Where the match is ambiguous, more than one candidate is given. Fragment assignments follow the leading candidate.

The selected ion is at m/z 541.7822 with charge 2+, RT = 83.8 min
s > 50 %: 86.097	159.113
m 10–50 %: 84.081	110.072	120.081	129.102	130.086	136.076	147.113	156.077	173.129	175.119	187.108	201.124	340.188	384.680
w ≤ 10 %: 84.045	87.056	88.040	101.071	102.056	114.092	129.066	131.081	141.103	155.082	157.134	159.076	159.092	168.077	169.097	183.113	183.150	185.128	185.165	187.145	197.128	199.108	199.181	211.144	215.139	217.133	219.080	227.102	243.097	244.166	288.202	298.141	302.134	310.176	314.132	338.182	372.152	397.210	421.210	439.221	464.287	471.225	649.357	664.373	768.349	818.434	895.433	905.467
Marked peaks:
ion	m/z
y1+	147.11
y4+	464.29
y6+	664.37
b2+	201.12
y1-H2O+	129.10
y1-NH3+	130.09
y9-CH4SO+	905.47
b2-H2O+	183.11
a2+	173.13
a3+	244.17
immonium E-H2O	84.05
immonium K-NH3	84.08
immonium L/I	86.10
immonium E	102.06
immonium F	120.08
Likeliest peptide: LSAM(+15.99)AEFGLK
Est. probability: 90%
PTMs: oxidation on M4 | Chemical formula: C48H79N11O15S | Monoisotopic mass: 1081.5478 Da | Mass error: +1.9 ppm | Share of listed intensity explained: 43% | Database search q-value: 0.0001

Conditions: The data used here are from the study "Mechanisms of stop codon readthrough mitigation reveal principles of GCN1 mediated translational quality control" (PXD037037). The study's record names Caenorhabditis elegans and Homo sapiens. Cleavage enzyme: trypsin. Precursors were fragmented using HCD; instrument: Q Exactive HF.